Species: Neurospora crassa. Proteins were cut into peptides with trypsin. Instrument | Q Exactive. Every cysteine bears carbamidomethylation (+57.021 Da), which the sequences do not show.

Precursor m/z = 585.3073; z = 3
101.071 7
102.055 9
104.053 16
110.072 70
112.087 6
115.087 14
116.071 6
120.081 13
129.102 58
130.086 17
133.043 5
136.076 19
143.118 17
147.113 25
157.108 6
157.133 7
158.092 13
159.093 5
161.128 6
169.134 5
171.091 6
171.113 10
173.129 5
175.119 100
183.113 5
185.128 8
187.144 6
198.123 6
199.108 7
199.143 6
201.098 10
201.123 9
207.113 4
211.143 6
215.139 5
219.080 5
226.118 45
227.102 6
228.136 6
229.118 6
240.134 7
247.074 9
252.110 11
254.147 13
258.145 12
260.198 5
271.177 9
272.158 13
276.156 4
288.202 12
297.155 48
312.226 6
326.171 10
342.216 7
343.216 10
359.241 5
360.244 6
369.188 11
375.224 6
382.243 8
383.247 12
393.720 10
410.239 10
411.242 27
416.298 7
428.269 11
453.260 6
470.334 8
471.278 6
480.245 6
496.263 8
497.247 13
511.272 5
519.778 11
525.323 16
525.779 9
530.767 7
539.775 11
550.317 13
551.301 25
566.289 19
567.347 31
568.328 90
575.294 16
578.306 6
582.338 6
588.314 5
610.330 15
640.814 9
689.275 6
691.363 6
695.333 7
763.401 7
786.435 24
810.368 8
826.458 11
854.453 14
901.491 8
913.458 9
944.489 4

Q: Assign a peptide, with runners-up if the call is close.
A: RPDQIPFHSAMVVEK [very high]

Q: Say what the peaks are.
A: y1 (147.113), y2 (276.156), y3 (375.224), y7 (763.401), b3 (369.188), b4 (497.247), b5 (610.330), b7 (854.453), b8^2 (496.263), b9^2 (539.775), b10^2 (575.294), b11^2 (640.814), y1-H2O (129.102), y1-NH3 (130.086), y2-H2O (258.145), b5-NH3^2 (297.155), b9-H2O^2 (530.767), b10-H2O^2 (566.289), a5 (582.338), a7 (826.458), Imm-Q (101.071), Imm-E (102.055), Imm-M (104.053), Imm-H (110.072), Imm-R-NH3 (112.087), Imm-F (120.081)

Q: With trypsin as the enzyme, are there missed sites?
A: Zero missed sites.

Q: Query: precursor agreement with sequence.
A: Computed m/z 585.3067, giving +1.1 ppm error.

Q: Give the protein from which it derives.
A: Mannan polymerase II complex ANP1 subunit (NCU08939, Q1K6S3), residues 180 to 194.

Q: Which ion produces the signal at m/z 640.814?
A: m/z 640.814 is b11^2: the first 11 residues (RPDQIPFHSAM), charge 2+.